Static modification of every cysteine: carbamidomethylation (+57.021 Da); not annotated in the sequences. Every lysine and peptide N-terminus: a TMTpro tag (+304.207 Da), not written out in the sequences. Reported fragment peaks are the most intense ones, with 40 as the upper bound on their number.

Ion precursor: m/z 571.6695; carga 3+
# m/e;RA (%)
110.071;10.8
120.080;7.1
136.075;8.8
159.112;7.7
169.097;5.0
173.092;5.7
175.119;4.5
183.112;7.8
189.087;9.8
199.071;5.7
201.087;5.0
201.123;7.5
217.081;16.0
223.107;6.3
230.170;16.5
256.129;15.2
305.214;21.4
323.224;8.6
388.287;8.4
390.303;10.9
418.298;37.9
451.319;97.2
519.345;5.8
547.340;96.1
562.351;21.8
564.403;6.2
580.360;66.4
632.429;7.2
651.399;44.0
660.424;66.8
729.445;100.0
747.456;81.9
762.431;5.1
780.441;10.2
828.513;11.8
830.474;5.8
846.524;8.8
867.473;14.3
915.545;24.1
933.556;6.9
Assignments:
- 729.45: b4-H2O
- 451.32: y1
- 547.34: b2
- 747.46: b4
- 660.42: b3
- 580.36: y2
- 651.40: y3
- 418.30: b1
- 915.55: b6-H2O
- 562.35: y2-H2O
- 305.21: cleaved tag
- 217.08: int SE
- 867.47: y5
- 828.51: b5-H2O
- 390.30: a1
- 780.44: y4
- 189.09: int SE-CO
- 846.52: b5
- 183.11: int IS-H2O
- 201.12: int IS
- 632.43: a3
- 933.56: b6
- 519.35: a2
- 199.07: int SE-H2O
- 173.09: int EA-CO
- 762.43: y4-H2O
- 201.09: int EA
Proposed peptide: IEISVSEAEK
Match confidence: 99%
Not ruled out: none found
Modified residues: only the fixed ones | Elemental formula: C63[13C]14H131N13[15N]4O25 | Theoretical neutral mass: 1711.9853 Da | Explained intensity: 88% | Bond coverage: 9 of 9 | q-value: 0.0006 | Measured neutral mass: 1711.987 Da

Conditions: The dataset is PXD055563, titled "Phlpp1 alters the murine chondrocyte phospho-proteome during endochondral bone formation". The sample material stems from Mus musculus. Recorded for this sample: material: chondrocytes; extract: total protein (unenriched); fraction: 01. The proteins underwent trypsin digestion. Instrument for these spectra: Orbitrap Fusion Lumos.